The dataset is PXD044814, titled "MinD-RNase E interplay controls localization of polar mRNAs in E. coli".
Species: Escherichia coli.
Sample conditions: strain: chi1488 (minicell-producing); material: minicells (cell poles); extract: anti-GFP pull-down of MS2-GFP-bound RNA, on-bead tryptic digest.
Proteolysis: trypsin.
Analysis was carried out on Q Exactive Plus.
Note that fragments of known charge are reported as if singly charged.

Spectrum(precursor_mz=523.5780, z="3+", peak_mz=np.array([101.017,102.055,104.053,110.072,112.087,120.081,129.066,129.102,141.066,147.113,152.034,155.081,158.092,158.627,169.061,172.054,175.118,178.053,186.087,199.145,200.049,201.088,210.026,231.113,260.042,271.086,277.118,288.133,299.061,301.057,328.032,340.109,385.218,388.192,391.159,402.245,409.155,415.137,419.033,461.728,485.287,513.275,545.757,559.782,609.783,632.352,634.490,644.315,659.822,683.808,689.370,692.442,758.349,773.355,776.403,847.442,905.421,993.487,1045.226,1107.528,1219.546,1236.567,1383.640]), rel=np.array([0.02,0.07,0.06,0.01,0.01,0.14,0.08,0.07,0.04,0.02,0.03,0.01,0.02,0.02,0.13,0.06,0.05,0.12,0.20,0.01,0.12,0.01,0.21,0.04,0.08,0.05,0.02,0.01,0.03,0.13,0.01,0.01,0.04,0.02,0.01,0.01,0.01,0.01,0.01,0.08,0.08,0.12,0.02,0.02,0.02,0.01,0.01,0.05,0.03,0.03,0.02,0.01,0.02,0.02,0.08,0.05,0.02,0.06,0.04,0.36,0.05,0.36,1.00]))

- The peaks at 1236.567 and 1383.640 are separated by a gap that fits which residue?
  Gap 147.073: phenylalanine (F), residue mass 147.068.

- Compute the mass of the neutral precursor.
  That works out to 1567.712 Da: (m/z − 1.00728) × 3.

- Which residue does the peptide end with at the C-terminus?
  Arginine [R].

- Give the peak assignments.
  y1 175.118; y6²⁺ 388.192; y7²⁺ 461.728; y8 993.487; y9 1107.528; y10 1236.567; y11 1383.640; b2 186.087; y5-NH3 644.315; y6-NH3 758.349; y7-NH3 905.421; y9-NH3²⁺ 545.757; y10-NH3 1219.546; y10-H2O²⁺ 609.783; y11-NH3²⁺ 683.808; b2-NH3 169.061; a2 158.092; internal FE 277.118; internal FEN 391.159; imm. E 102.055; imm. R-NH3 112.087; imm. F 120.081

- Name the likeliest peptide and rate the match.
  GQFENAFNSERNR (confident, 99%)

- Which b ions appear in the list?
  b2.